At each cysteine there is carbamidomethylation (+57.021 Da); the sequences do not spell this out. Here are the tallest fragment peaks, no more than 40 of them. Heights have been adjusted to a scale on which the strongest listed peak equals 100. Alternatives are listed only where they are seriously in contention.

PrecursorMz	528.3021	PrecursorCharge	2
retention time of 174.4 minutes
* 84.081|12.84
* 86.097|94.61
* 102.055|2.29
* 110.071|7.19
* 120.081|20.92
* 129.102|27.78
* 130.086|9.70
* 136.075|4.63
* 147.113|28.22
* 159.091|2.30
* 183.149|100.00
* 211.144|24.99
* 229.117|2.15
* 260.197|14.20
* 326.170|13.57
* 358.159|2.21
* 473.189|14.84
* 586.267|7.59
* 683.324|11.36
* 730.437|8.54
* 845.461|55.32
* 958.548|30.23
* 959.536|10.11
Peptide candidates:
1) PLDLDEIIK, leaning
2) PIDLDEIIK, doubtful
Assigned peaks (top candidate):
84.081: immonium K-NH3
86.097: immonium L/I
102.055: immonium E
129.102: y1-H2O+
130.086: y1-NH3+
147.113: y1+
183.149: a2+
211.144: b2+
229.117: internal LD
260.197: y2+
326.170: b3+
358.159: internal LDE
473.189: internal DLDE
683.324: b6+
730.437: y6+
845.461: y7+
958.548: y8+

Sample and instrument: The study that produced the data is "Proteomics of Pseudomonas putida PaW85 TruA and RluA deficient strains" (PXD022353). The sample material stems from Pseudomonas putida KT2440. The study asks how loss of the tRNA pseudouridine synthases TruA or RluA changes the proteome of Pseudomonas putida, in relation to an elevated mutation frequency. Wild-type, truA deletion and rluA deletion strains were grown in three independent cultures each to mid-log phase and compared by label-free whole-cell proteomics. Recorded for this sample: strain: PaW85 (KT2440 isogenic); material: whole cells; genotype: rluA deletion; medium: M9 glucose + casamino acids; time: mid-log phase. The protease here was trypsin. The instrument was LTQ Orbitrap XL.